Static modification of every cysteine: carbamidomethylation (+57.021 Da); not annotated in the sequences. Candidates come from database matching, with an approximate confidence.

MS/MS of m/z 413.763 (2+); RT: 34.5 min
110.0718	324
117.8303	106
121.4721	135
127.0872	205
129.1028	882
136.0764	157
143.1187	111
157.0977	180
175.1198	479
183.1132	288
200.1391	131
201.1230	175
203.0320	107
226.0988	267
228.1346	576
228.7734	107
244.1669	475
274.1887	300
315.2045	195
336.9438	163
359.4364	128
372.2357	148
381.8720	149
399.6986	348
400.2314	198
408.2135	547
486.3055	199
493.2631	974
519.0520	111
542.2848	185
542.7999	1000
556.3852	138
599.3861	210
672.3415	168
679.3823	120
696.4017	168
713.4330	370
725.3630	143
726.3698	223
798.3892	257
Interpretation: LNIK[Carbamyl]APK
Estimated probability: 80%
Not ruled out: LNLK[Carbamyl]APK [5%]
Explained peaks, taking the likeliest candidate: 129.1028: y1-H2O, 200.1391: a2, 228.1346: b2, 244.1669: y2, 315.2045: y3, 486.3055: y4, 599.3861: y5, 696.4017: y6-NH3, 713.4330: y6

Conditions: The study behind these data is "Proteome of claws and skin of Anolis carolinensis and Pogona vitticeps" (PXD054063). The study's record names Anolis carolinensis and Pogona vitticeps. Sample conditions: material: back skin. Enzyme used for proteolysis: trypsin. Instrument: Orbitrap Exploris 480, HCD.